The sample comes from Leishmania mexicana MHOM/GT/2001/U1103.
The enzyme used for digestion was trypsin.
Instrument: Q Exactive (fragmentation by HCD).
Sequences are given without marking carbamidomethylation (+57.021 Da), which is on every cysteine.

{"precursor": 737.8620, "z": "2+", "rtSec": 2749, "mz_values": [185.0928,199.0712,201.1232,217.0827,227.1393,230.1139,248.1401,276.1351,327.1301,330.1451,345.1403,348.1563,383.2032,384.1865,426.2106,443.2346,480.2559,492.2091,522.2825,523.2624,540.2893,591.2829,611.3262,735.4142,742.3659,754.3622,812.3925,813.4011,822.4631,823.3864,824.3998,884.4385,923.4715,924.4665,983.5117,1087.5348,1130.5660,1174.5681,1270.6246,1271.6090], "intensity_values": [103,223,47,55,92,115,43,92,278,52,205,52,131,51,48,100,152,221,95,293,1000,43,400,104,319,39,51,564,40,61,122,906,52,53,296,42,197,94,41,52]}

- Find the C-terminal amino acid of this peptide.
  That is arginine (R).

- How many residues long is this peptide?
  Its length is 15 residues.

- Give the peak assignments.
  443.2346: y5
540.2893: y6
611.3262: y7
742.3659: y8
813.4011: y9
884.4385: y10
983.5117: y11
1130.5660: y12
217.0827: b2
345.1403: b3
492.2091: b4
591.2829: b5
426.2106: y5-NH3
523.2624: y6-NH3
199.0712: b2-H2O
327.1301: b3-H2O
230.1139: int TQ
248.1401: int QF-CO
276.1351: int QF

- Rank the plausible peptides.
  DTQFVAAMAPPGGGR (99%)